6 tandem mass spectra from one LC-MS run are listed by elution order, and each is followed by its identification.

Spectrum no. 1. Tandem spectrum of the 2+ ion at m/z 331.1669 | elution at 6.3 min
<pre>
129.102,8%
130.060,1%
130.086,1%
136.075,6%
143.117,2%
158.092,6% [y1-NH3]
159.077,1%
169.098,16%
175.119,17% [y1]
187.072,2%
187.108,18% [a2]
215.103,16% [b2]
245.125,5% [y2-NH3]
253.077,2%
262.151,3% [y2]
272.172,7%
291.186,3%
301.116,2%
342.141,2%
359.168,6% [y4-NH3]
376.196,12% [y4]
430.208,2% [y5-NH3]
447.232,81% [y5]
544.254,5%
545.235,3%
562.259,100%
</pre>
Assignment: [Acetyl]-ATAGGSR
ID confidence: 98%

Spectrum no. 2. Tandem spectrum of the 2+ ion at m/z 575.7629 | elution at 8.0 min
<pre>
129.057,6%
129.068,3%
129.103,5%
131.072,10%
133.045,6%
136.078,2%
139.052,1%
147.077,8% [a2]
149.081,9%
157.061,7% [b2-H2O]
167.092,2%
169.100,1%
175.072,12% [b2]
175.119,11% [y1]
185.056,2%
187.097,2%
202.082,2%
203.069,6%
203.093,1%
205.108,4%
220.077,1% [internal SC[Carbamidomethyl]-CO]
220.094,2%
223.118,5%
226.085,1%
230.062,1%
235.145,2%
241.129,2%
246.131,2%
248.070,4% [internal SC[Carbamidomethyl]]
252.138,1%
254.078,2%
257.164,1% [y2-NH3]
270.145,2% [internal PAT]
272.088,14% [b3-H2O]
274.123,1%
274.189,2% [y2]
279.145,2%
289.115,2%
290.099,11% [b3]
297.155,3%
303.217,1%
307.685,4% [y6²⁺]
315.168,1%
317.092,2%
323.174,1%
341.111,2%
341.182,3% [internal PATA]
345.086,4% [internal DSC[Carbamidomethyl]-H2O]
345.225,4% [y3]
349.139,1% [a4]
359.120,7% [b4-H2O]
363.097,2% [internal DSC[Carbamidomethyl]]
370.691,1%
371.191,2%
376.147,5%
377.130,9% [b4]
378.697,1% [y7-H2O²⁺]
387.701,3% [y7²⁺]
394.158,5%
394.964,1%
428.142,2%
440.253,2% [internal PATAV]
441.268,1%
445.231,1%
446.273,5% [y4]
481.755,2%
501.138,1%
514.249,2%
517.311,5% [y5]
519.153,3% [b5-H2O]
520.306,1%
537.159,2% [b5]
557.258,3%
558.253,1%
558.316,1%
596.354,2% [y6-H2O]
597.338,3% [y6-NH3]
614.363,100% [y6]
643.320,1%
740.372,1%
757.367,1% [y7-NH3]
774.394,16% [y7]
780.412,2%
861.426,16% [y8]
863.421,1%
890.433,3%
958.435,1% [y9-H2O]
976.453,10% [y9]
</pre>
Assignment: SSDSC[Carbamidomethyl]PATAVR
ID confidence: 99%

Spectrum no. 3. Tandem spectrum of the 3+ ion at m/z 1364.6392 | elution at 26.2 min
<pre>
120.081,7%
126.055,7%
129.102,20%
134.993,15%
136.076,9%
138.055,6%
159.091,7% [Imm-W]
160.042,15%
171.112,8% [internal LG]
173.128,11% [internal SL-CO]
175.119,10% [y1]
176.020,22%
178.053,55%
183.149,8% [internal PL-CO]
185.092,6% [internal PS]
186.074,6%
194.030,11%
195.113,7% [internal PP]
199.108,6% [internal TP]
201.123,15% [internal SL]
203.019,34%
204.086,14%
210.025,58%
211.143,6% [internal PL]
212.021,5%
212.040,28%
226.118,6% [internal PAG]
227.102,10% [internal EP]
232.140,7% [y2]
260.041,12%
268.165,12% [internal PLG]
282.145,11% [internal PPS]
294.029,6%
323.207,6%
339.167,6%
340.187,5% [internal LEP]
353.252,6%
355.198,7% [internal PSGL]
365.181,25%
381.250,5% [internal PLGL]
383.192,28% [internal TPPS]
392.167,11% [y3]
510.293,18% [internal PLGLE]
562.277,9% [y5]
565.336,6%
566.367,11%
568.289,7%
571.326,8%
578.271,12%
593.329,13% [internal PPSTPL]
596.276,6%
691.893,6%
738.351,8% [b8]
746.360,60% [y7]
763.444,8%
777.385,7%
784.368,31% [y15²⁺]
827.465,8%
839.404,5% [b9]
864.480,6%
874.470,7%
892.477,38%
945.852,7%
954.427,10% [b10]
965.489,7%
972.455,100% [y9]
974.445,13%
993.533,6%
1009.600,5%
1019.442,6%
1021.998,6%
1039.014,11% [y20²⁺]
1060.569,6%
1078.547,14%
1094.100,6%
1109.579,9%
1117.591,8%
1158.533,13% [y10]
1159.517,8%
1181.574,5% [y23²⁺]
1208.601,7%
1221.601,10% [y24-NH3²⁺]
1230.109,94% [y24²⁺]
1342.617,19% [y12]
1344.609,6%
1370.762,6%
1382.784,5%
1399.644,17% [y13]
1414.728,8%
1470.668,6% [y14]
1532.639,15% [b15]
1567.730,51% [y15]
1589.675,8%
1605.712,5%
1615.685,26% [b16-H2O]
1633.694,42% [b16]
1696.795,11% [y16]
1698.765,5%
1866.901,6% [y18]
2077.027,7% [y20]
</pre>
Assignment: GSQAGSLHTDSSC[Carbamidomethyl]MLTPPSTPLGLEPAGPSWPEPSGLC[Carbamidomethyl]GR
ID confidence: 99%

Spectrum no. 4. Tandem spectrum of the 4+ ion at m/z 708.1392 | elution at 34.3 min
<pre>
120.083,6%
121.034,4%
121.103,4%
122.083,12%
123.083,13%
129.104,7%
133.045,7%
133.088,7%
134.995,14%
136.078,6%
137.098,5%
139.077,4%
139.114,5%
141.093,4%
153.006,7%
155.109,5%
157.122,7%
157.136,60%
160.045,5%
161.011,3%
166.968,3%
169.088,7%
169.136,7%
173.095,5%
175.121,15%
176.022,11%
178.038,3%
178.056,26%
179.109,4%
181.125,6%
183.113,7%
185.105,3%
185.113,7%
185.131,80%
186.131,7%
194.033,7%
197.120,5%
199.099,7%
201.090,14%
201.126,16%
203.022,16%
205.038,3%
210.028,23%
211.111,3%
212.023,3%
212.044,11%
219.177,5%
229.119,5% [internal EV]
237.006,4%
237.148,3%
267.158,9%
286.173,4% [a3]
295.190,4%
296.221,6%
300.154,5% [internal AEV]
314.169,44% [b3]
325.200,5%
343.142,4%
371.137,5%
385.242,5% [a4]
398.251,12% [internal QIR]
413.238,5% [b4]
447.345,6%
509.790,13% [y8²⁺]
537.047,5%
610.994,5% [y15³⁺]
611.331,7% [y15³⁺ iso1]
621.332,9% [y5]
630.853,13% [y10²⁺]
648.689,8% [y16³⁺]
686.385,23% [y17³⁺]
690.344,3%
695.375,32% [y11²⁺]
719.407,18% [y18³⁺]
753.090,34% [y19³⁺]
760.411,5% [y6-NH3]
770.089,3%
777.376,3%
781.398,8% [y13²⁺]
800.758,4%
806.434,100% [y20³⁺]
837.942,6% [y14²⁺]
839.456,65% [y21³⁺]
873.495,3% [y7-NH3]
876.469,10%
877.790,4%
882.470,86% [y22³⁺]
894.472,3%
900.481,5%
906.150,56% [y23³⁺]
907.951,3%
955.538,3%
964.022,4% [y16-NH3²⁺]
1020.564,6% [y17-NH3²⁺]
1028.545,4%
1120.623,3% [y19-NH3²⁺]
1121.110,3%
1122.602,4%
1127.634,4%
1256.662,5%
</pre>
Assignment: LAEVC[Carbamidomethyl]TVLLRLGDELEQIRPSVYR
ID confidence: 99%

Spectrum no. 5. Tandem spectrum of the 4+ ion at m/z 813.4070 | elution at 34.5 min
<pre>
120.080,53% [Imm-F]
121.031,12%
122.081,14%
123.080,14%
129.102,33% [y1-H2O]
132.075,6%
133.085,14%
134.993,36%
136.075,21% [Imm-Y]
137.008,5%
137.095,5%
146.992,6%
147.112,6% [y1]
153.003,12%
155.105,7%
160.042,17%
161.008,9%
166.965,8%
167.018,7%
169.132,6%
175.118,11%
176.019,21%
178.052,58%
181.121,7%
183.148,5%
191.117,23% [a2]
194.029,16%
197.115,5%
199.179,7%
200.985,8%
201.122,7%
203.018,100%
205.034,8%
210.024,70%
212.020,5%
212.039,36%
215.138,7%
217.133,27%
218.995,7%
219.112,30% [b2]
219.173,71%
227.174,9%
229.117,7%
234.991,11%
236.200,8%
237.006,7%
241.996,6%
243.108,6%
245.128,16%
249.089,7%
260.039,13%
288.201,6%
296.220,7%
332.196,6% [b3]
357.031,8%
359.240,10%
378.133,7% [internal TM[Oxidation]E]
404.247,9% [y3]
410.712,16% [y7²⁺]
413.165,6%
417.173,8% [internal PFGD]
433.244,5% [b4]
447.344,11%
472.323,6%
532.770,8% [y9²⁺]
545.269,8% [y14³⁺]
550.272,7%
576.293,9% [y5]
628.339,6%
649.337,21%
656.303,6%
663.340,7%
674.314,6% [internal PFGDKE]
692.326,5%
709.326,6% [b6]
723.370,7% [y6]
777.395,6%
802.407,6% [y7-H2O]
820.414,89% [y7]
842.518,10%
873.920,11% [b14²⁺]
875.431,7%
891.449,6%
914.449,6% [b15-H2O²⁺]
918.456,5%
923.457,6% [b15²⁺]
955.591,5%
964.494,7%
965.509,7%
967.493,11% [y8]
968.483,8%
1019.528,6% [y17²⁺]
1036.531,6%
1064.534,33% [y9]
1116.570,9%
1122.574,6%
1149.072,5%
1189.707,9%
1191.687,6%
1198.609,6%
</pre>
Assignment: FALTM[Oxidation]EFVEEYLKEVVNQPFPFGDKEK
ID confidence: 99%

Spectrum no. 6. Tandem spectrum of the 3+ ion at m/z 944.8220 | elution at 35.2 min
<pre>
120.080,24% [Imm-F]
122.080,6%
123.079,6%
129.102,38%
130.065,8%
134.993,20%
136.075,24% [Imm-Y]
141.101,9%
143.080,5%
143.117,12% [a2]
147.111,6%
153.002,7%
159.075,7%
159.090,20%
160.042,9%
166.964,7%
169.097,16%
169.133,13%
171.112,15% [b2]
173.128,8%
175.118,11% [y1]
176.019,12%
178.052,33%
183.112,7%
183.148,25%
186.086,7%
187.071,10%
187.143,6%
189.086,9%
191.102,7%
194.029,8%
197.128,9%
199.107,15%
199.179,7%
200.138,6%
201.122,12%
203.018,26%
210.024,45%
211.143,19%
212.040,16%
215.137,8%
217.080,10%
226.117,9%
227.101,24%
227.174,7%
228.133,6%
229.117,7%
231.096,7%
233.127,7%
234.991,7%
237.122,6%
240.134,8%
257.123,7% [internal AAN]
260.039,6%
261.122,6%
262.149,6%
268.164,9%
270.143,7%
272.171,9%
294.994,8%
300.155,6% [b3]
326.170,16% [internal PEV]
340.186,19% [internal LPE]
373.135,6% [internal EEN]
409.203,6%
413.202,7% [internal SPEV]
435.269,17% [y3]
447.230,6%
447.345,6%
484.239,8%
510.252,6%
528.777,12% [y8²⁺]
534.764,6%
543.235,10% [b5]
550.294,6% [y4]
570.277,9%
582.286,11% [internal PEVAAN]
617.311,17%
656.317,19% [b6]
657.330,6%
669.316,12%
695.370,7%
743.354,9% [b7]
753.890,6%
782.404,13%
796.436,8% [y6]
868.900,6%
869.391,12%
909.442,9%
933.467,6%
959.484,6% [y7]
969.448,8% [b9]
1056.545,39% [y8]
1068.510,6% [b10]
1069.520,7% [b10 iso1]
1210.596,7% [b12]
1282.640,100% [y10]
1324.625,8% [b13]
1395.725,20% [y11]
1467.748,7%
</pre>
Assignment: AVEENISPEVAANILPEPYFVDFLR
ID confidence: 99%

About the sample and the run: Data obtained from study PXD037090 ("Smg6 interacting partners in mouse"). Organism of origin: Mus musculus. The sample: material: testis lysate; treatment: immunoprecipitation with anti-SMG7. Protease used: trypsin. Fragmentation was carried out by HCD, with LTQ Orbitrap Elite as the instrument.